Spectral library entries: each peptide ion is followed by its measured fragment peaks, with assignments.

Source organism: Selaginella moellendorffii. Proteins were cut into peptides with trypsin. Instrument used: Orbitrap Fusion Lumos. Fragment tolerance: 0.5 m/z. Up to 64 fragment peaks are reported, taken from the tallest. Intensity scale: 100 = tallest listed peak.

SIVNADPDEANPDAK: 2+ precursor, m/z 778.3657
400.4 -- 8
430.4 -- 25 y4 or y8++
431.5 -- 5
467.4 -- 6 b5-H2O
468.4 -- 8 b5-NH3
485.4 -- 7 b5
544.5 -- 10 y5
583.5 -- 8 b6-NH3
589.5 -- 9
600.5 -- 22 b6
601.4 -- 6 b6 isotope
615.5 -- 8 y6
629.0 -- 6 y12++
669.9 -- 6
677.9 -- 9
678.7 -- 63 y13++
710.8 -- 7
716.8 -- 11
718.2 -- 6
725.3 -- 5
735.0 -- 6 y14++
740.7 -- 9
743.7 -- 6
744.5 -- 8 y7
745.9 -- 7
747.4 -- 8
748.4 -- 9
749.7 -- 12
750.5 -- 14
756.9 -- 6
759.2 -- 6
760.2 -- 17
761.2 -- 24
762.5 -- 8
764.8 -- 34
765.7 -- 10
769.1 -- 34 precursor-H2O++
770.1 -- 12
844.6 -- 6
862.6 -- 18
863.5 -- 8
921.5 -- 6
922.2 -- 7
943.7 -- 6
944.7 -- 5
953.2 -- 6
956.6 -- 100 y9
957.6 -- 39 y9 isotope
1012.7 -- 12 b10
1065.4 -- 12
1066.4 -- 6
1071.7 -- 63 y10
1072.7 -- 24 y10 isotope
1074.8 -- 18
1109.7 -- 9 b11-NH3
1126.8 -- 39 b11
1127.8 -- 14 b11 isotope
1142.7 -- 20 y11
1143.8 -- 9 y11 isotope
1256.8 -- 34 y12
1257.9 -- 10 y12 isotope
1338.9 -- 6
1355.9 -- 9 y13
1356.8 -- 5 y13 isotope
Confidence in the match: 99%

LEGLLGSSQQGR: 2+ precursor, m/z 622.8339
385.4 -- 7 a4
398.3 -- 10
421.4 -- 6
478.3 -- 7
483.4 -- 5
498.3 -- 5
511.4 -- 8
526.6 -- 8 b5
536.6 -- 6
541.5 -- 5
554.3 -- 6
557.1 -- 6
566.6 -- 5
568.0 -- 6
570.3 -- 6
573.6 -- 6
574.7 -- 7
575.6 -- 6
578.6 -- 6
579.4 -- 5
581.5 -- 10
582.4 -- 9
583.5 -- 8
586.3 -- 8
587.3 -- 49
588.1 -- 7
589.1 -- 10
591.4 -- 12
592.2 -- 5
597.2 -- 9
598.8 -- 8
600.4 -- 11
601.5 -- 12
604.6 -- 23
605.6 -- 25
606.8 -- 7
607.5 -- 9
610.0 -- 12
611.0 -- 15
612.0 -- 9
613.2 -- 44
614.2 -- 100 precursor-H2O++
615.1 -- 11
616.2 -- 8
656.5 -- 5
662.7 -- 7
663.6 -- 7
699.5 -- 6
717.4 -- 20
718.7 -- 7
719.5 -- 39 y7
720.6 -- 9 y7 isotope
725.8 -- 5
754.8 -- 7
759.7 -- 5
815.6 -- 7 y8-NH3
818.6 -- 12
823.6 -- 6
826.6 -- 7
832.7 -- 21 y8
833.6 -- 6 y8 isotope
970.7 -- 6
1002.8 -- 5 y10
1070.8 -- 6 b11
Confidence in the match: 99%